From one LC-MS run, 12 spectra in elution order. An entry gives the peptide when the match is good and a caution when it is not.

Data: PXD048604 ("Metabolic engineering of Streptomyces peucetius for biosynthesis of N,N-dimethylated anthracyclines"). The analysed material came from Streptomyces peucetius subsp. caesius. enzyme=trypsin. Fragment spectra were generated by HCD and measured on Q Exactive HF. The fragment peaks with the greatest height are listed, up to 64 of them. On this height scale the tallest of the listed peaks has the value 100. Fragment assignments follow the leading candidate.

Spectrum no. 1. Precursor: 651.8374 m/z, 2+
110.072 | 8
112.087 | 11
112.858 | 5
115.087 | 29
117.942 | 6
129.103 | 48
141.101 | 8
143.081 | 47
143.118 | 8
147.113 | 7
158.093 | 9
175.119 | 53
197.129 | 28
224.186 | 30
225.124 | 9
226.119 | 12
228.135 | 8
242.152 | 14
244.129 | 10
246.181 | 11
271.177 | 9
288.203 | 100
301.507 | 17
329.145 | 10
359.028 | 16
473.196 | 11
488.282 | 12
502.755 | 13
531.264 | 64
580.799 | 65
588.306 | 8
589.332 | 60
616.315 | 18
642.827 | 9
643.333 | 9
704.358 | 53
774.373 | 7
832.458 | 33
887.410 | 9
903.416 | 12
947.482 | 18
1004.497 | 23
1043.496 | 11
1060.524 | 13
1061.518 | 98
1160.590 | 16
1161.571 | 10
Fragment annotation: 175.119: y1 +R; 288.203: y2 +I; 488.282: y4 +AE; 589.332: y5 +T; 704.358: y6 +D; 832.458: y7 +K; 947.482: y8 +N(+0.98); 1004.497: y9 +G; 502.755: y9 2+; 1061.518: y10 +G; 531.264: y10 2+; 1160.590: y11 +V; 580.799: y11 2+; 616.315: y12 2+ +A; 143.081: b2 +AA; 242.152: b3 +V; 158.093: y1-NH3; 271.177: y2-NH3; 115.087: a2; 642.827: precursor-H2O 2+; 228.135: internal AVG; 244.129: internal N(+0.98)K; 329.145: internal VGGN(+0.98); 112.087: R-NH3 immonium; 643.333: precursor-H2O 2+ isotope
Leading candidate: AAVGGN(+0.98)KDTAEIR (confidence 0.99)

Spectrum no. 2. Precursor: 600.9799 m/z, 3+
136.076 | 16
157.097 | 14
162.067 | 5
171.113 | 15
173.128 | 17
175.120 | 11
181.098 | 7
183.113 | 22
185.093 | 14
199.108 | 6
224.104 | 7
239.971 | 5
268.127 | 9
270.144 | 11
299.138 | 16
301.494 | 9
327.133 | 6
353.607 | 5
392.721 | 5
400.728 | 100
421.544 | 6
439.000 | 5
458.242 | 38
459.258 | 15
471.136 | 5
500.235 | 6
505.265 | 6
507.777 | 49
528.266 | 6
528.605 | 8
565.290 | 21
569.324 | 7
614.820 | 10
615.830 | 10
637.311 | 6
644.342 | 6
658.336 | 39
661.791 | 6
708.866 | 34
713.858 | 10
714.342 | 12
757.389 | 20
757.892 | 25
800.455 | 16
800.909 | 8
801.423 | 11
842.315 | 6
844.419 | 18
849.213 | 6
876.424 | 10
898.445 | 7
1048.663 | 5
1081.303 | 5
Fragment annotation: 175.120: y1 +R; 459.258: y4 +VQG; 800.455: y7 +GQR; 400.728: y7 2+; 458.242: y8 2+ +N(+0.98); 507.777: y9 2+ +V; 565.290: y10 2+ +D; 614.820: y11 2+ +V; 658.336: y12 2+ +S; 708.866: y13 2+ +T; 757.389: y14 2+ +P; 505.265: y14 3+; 800.909: y15 2+ +S; 844.419: y16 2+ +S; 898.445: y8-NH3; 183.113: b2-H2O; 270.144: b3-H2O; 173.128: a2; 157.097: internal SP-CO; 171.113: internal PT-CO; 181.098: internal PT-H2O; 185.093: internal SP; 199.108: internal PT; 500.235: internal PTSVD; 757.892: y14 2+ isotope
Leading candidate: LSSPTSVDVN(+0.98)GQRVQGR (confidence 0.99)

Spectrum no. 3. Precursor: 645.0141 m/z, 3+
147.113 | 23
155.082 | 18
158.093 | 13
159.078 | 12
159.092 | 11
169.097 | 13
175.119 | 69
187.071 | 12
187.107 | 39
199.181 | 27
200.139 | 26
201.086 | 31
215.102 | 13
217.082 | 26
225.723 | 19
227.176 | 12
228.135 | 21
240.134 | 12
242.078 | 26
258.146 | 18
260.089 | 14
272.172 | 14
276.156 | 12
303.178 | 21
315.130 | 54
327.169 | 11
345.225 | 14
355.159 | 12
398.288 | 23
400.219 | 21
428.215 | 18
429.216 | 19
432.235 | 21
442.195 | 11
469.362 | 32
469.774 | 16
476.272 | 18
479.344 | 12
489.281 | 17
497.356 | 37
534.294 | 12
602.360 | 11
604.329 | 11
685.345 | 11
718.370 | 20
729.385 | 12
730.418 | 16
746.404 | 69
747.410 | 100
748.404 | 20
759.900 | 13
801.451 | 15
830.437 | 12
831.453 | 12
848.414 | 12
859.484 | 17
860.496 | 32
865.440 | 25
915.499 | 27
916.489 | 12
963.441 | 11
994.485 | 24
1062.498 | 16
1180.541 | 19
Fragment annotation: 147.113: y1 +K; 276.156: y2 +E; 476.272: y4 +SL; 604.329: y5 +Q; 718.370: y6 +N; 865.440: y7 +F; 994.485: y8 +E; 1180.541: y10 +GE; 398.288: b3 +RIK; 497.356: b4 +V; 469.774: b9 2+; 534.294: b10 2+ +E; 258.146: y2-H2O; 848.414: y7-NH3; 479.344: b4-H2O; 469.362: a4; 442.195: internal PGTGE
Leading candidate: RIKVPGTGEEFNQSLEK isolated at M+1 (confidence 0.99)

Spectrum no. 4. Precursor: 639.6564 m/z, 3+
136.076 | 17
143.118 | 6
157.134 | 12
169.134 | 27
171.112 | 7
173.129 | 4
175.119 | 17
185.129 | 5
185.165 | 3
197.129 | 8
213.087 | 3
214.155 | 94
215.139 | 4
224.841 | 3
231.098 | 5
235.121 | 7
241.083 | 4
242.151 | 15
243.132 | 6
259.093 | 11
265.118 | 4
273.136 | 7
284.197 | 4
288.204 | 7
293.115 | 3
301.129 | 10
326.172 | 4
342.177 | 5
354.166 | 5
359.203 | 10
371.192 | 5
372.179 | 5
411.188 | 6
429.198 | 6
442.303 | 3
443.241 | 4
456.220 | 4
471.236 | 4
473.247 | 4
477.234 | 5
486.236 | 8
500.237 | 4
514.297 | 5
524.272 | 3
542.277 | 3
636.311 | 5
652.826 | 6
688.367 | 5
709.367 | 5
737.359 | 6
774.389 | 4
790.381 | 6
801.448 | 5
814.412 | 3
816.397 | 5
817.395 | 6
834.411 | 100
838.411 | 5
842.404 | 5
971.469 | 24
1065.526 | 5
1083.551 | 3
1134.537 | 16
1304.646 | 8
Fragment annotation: 175.119: y1 +R; 359.203: y3 +PS; 473.247: y4 +N; 636.311: y5 +Y; 737.359: y6 +T; 834.411: y7 +P; 971.469: y8 +H; 486.236: y8 2+; 1134.537: y9 +Y; 1304.646: y11 +GL; 652.826: y11 2+; 709.367: y12 2+ +I; 838.411: y14 2+ +EE; 242.151: b2 +(+57.02)-AI; 371.192: b3 +E; 500.237: b4 +E; 1083.551: b9; 542.277: b9 2+; 342.177: y3-NH3; 456.220: y4-NH3; 816.397: y7-H2O; 817.395: y7-NH3; 477.234: y8-H2O 2+; 1065.526: b9-H2O; 214.155: a2; 143.118: internal IG-CO; 171.112: internal IG; 215.139: internal IE-CO; 231.098: internal EE-CO; 235.121: internal HP; 241.083: internal EE-H2O; 243.132: internal IE; 259.093: internal EE; 265.118: internal TY; 273.136: internal YH-CO; 284.197: internal IGL; 301.129: internal YH; 354.166: internal IEE-H2O; 372.179: internal IEE; 429.198: internal EEIG; 471.236: internal GLYH; 136.076: Y immonium
Leading candidate: (+57.02)-AIEEIGLYHPTYNPSR (confidence 0.65) / something unlisted (confidence 0.35)

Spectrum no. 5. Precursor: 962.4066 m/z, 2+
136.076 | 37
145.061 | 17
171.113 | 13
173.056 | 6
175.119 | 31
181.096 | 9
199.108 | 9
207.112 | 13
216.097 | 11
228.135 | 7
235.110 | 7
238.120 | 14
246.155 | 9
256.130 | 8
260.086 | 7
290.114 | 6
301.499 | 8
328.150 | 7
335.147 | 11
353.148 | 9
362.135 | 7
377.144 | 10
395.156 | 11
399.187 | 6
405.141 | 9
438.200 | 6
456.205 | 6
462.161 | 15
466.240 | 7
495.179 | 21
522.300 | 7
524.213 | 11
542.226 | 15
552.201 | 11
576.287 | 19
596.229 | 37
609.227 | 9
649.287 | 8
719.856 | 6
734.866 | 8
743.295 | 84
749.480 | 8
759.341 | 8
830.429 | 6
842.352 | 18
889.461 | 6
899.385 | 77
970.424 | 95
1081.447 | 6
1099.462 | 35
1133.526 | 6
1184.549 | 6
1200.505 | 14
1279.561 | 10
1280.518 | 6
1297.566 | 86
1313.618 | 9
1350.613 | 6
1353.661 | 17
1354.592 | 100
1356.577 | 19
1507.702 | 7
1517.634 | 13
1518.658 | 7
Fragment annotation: 175.119: y1 +R; 335.147: y2 +C(+57.02); 495.179: y3 +C(+57.02); 596.229: y4 +T; 743.295: y5 +F; 842.352: y6 +V; 899.385: y7 +G; 970.424: y8 +A; 1099.462: y9 +E; 1200.505: y10 +T; 1297.566: y11 +P; 649.287: y11 2+; 1354.592: y12 +G; 1517.634: y13 +Y; 759.341: y13 2+; 235.110: b2 +FS; 1081.447: y9-H2O; 1279.561: y11-H2O; 1280.518: y11-NH3; 552.201: b5-H2O; 609.227: b6-H2O; 207.112: a2; 145.061: internal N(+0.98)G-CO; 171.113: internal PT-CO; 173.056: internal N(+0.98)G; 181.096: internal PT-H2O; 199.108: internal PT; 228.135: internal AGV; 238.120: internal GPT-H2O; 256.130: internal GPT; 260.086: internal SN(+0.98)G; 328.150: internal PTE; 399.187: internal PTEA; 456.205: internal PTEAG; 136.076: Y immonium
Leading candidate: FSN(+0.98)GYGPTEAGVFTC(+57.02)C(+57.02)R (confidence 0.90)

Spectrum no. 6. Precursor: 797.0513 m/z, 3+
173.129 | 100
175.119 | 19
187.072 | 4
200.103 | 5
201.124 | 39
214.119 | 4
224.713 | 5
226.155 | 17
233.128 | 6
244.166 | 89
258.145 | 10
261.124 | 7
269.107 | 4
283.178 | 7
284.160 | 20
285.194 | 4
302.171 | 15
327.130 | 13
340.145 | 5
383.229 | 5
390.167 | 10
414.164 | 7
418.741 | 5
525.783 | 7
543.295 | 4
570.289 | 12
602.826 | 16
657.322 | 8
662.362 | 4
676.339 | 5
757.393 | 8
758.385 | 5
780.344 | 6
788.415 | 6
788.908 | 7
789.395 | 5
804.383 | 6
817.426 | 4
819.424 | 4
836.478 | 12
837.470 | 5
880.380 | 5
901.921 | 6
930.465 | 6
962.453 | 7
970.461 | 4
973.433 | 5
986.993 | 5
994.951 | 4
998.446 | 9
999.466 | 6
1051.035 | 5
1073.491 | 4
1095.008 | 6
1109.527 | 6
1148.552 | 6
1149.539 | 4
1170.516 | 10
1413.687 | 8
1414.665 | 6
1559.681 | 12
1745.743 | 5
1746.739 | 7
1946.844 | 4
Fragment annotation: 244.166: y2 +PK; 570.289: y5 +PND; 657.322: y6 +S; 804.383: y7 +F; 962.453: y9 +SA; 1109.527: y10 +F; 901.921: y16 2+; 994.951: y18 2+ +GE; 1095.008: y20 2+ +TV; 201.124: b2 +TV; 302.171: b3 +T; 998.446: b9; 1073.491: b20 2+; 226.155: y2-H2O; 284.160: b3-H2O; 383.229: b4-H2O; 173.129: a2; 187.072: internal GE; 233.128: internal PY-CO; 258.145: internal TVG; 261.124: internal PY; 283.178: internal PGK; 327.130: internal PND; 390.167: internal EPY; 414.164: internal SPND
Leading candidate: TVTVGEPYEPGKFSAFSPNDPK with a sodium ion in place of a proton (+21.982 Da); the site is not settled (confidence 0.90)

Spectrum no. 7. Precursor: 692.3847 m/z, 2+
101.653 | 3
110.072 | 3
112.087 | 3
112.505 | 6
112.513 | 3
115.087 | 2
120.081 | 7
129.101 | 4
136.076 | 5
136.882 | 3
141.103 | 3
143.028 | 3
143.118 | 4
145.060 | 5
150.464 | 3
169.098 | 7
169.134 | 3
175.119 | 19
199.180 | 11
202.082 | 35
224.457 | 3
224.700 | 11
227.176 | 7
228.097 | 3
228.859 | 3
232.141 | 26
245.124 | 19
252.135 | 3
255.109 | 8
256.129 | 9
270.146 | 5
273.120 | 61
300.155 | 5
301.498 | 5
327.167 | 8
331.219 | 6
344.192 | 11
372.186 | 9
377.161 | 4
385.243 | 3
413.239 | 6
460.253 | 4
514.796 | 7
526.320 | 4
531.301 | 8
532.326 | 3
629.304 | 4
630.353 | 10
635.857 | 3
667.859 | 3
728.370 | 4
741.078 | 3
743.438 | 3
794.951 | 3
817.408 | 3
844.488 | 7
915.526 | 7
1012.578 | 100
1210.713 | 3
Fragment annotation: no assignments
Leading candidate: none found

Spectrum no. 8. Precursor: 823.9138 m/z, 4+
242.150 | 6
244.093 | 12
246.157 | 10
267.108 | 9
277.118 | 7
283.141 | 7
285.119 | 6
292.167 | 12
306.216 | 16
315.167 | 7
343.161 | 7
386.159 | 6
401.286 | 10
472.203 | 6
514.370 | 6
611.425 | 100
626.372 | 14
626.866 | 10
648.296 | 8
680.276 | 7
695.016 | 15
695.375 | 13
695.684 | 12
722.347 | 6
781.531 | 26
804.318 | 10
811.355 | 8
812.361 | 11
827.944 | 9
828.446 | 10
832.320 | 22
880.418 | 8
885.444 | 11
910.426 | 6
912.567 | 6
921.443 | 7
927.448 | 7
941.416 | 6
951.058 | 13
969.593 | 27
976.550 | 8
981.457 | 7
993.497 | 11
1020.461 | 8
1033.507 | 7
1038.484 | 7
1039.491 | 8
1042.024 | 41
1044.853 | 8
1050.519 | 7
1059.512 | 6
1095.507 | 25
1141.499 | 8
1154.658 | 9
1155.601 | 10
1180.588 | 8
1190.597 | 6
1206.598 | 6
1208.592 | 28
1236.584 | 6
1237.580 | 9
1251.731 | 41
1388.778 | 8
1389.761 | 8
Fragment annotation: 401.286: y3 +ILR; 514.370: y4 +L; 611.425: y5 +P; 306.216: y5 2+; 781.531: y7 +GI; 912.567: y8 +M; 969.593: y9 +G; 1154.658: y11 +GQ; 1251.731: y12 +P; 626.372: y12 2+; 1388.778: y13 +H; 827.944: y15 2+ +HE; 993.497: y18 2+ +SED; 1042.024: y19 2+ +P; 695.016: y19 3+; 1155.601: y22 2+ +GGL; 1044.853: y30 3+; 880.418: b9; 981.457: b10 +T; 1038.484: b11 +G; 1095.507: b12 +G; 1208.592: b13 +L; 1020.461: b20 2+; 1033.507: y19-NH3 2+; 285.119: b4-H2O; 1190.597: b13-H2O; 1180.588: a13; 267.108: internal HE; 283.141: internal PGQ; 828.446: y15 2+ isotope; 1039.491: b11 isotope
Leading candidate: SASGPITHETGGLPSEDHEHPGQGMGIPLILR isolated at M+2 (confidence 0.99)

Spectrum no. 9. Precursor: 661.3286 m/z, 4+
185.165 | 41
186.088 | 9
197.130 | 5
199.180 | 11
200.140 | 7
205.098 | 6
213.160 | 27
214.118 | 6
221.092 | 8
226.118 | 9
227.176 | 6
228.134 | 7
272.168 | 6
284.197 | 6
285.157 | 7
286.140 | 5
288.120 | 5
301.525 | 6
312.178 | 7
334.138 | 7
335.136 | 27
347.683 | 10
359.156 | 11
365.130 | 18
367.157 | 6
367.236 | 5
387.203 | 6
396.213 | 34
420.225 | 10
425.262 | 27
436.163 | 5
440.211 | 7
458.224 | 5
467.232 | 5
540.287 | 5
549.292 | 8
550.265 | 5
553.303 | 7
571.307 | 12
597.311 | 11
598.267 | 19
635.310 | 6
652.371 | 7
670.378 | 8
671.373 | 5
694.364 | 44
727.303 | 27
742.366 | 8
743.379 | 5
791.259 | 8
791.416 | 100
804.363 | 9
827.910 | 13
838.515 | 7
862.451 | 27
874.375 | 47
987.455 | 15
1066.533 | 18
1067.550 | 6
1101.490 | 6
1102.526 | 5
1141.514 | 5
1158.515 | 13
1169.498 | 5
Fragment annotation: 312.178: y2 +HR; 425.262: y3 +I; 540.287: y4 +D; 597.311: y5 +G; 694.364: y6 +P; 347.683: y6 2+; 791.416: y7 +P; 396.213: y7 2+; 862.451: y8 +A; 1066.533: y10 +GF; 213.160: b2 +LV; 284.197: b3 +A; 571.307: b6 +TAD; 670.378: b7 +V; 387.203: y7-H2O 2+; 367.236: b4-H2O; 553.303: b6-H2O; 652.371: b7-H2O; 185.165: a2; 186.088: internal NA; 205.098: internal GF; 214.118: internal VN; 285.157: internal VNA; 286.140: internal ADV; 288.120: internal TAD; 334.138: internal GEF; 359.156: internal ATAD; 365.130: internal FC(+57.02)G; 436.163: internal C(+57.02)GFA
Leading candidate: LVATADVVNAQGEFC(+57.02)GFAPPGDIHR isolated at M+1 (confidence 0.98)

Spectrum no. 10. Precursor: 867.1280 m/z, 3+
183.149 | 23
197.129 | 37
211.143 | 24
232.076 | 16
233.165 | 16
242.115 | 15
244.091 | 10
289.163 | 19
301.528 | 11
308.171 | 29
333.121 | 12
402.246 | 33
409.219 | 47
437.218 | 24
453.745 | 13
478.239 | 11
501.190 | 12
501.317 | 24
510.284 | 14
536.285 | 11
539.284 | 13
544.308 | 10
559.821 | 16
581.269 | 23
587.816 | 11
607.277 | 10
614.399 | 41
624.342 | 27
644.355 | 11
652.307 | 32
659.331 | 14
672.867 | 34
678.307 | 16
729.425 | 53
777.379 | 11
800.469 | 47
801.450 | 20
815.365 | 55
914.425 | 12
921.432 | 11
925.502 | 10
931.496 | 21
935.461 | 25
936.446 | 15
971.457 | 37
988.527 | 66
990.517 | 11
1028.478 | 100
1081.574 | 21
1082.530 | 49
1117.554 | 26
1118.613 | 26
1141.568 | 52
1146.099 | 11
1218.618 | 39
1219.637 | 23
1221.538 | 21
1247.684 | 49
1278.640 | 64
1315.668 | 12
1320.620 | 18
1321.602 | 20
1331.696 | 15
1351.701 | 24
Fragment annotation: 409.219: y3 +AYR; 581.269: y5 +GD; 652.307: y6 +A; 815.365: y7 +Y; 914.425: y8 +V; 971.457: y9 +G; 1028.478: y10 +G; 1141.568: y11 +L; 1351.701: y13 +PL; 1081.574: y20 2+; 1146.099: y21 2+ +E; 308.171: b3 +LGH; 437.218: b4 +E; 536.285: b5 +V; 453.745: b8 2+ +VDR; 510.284: b9 2+ +L; 1118.613: b10 +V; 559.821: b10 2+; 1247.684: b11 +E; 624.342: b11 2+; 672.867: b12 2+ +P; 183.149: internal PL-CO; 211.143: internal PL; 244.091: internal AGD
Leading candidate: LGHEVVDRLVEPLLGGVYAGDAYR isolated at M+1 (confidence 0.99)

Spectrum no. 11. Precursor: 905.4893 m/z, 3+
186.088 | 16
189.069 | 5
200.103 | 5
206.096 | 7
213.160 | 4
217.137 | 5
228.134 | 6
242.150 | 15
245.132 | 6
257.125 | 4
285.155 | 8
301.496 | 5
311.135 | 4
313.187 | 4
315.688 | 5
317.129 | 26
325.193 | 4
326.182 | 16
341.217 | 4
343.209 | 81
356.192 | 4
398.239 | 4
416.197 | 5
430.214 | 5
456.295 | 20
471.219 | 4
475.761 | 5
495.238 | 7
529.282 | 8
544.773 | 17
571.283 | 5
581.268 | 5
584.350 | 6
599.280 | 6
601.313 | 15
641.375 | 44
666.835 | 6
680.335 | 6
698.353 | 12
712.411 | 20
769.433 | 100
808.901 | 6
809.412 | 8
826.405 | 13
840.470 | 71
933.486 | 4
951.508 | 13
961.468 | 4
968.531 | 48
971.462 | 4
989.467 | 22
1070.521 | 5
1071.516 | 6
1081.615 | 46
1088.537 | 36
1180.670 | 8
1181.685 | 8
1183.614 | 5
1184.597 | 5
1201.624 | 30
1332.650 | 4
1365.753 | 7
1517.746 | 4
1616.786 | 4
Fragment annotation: 343.209: y3 +PAR; 456.295: y4 +I; 584.350: y5 +Q; 641.375: y6 +G; 712.411: y7 +A; 769.433: y8 +G; 840.470: y9 +A; 968.531: y10 +Q; 1081.615: y11 +L; 1180.670: y12 +V; 1365.753: y14 +GQ; 242.150: b3 +AGI; 356.192: b5 +GG; 471.219: b6 +D; 599.280: b7 +Q; 698.353: b8 +V; 826.405: b9 +Q; 989.467: b10 +Y; 1088.537: b11 +V; 1201.624: b12 +I; 326.182: y3-NH3; 951.508: y10-NH3; 581.268: b7-H2O; 680.335: b8-H2O; 971.462: b10-H2O; 1070.521: b11-H2O; 1071.516: b11-NH3; 1183.614: b12-H2O; 1184.597: b12-NH3; 571.283: a7; 186.088: internal GQ; 200.103: internal QA; 213.160: internal VI; 228.134: internal QV; 257.125: internal QAG; 285.155: internal GQV; 313.187: internal LQA; 341.217: internal QVL; 398.239: internal GQVL
Leading candidate: AGIGGDQVQYVIM(+15.99)GQVLQAGAGQIPAR isolated at M+1 (confidence 0.90)

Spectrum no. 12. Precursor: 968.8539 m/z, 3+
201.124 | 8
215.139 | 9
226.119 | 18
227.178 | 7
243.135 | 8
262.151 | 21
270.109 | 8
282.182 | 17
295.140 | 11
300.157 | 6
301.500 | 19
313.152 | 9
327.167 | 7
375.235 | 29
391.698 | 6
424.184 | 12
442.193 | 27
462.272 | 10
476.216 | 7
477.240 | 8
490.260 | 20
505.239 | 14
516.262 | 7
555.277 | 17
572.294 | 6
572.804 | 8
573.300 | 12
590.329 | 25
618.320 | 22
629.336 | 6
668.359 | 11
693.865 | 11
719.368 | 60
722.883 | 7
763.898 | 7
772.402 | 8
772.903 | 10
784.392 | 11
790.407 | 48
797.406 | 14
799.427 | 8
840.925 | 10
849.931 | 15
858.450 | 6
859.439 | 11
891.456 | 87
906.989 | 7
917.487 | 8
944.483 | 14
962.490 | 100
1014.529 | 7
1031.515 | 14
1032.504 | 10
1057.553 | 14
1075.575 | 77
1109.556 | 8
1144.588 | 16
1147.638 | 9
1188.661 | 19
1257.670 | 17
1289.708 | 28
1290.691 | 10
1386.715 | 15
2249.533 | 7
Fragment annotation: 262.151: y2 +SR; 375.235: y3 +L; 490.260: y4 +D; 618.320: y5 +Q; 719.368: y6 +T; 790.407: y7 +A; 891.456: y8 +T; 962.490: y9 +A; 1075.575: y10 +L; 1188.661: y11 +L; 1289.708: y12 +T; 462.272: b3 +LK(+57.02)Y; 590.329: b4 +Q; 1031.515: b8; 516.262: b8 2+; 1144.588: b9 +L; 572.804: b9 2+; 1257.670: b10 +L; 1386.715: b11 +E; 693.865: b11 2+; 772.903: b13 2+ +GT; 772.402: y7-H2O; 944.483: y9-H2O; 1057.553: y10-H2O; 722.883: y14-NH3 2+; 282.182: b2-NH3; 573.300: b4-NH3; 763.898: b13-H2O 2+; 849.931: b15-H2O 2+; 201.124: internal LS; 215.139: internal TL; 226.119: internal QP; 227.178: internal LL; 243.135: internal LE; 300.157: internal LEG; 327.167: internal PQT; 442.193: internal PQTD; 555.277: internal PQTDL; 668.359: internal PQTDLL
Leading candidate: LK(+57.02)YQPQTDLLEGTATLLATATQDLSR (confidence 0.45) / (+57.02)-LKYQPQTDLLEGTATLLATATQDLSR (confidence 0.25) / something unlisted (confidence 0.30)